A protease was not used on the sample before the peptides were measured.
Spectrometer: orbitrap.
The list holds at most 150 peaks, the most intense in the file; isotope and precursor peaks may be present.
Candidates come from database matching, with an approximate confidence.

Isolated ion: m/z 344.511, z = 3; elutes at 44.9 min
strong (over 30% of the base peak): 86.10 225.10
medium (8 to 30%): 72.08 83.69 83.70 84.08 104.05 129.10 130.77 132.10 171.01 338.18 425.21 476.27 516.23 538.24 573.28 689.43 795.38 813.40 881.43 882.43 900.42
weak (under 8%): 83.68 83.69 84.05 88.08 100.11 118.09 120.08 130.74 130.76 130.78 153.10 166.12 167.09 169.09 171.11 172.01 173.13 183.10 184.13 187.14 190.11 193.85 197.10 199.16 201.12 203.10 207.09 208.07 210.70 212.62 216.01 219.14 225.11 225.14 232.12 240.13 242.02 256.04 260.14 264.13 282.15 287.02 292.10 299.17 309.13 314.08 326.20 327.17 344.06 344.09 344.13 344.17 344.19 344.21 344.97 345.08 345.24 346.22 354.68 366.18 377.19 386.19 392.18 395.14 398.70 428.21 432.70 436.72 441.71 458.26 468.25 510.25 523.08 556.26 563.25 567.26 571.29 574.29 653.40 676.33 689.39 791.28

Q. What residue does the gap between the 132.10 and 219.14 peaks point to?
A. Observed difference: 87.04. Matching residue: serine (S). Residue mass: 87.03.

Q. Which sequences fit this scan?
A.
- SHLSMKESL [99%]

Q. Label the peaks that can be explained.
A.
84.05,imm(E-18)
84.08,imm(K-17)
86.10,imm(L/I)
104.05,imm(M)
132.10,y1
197.10,a2
201.12,y2-18
207.09,b2-18
219.14,y2
225.10,b2
232.12,y6^3
260.14,int(MK)
338.18,b3
425.21,b4
441.71,b8-18^2
458.26,y4-18
476.27,y4
538.24,b5-18
556.26,b5
676.33,y6-18
795.38,b7-18
813.40,b7
900.42,b8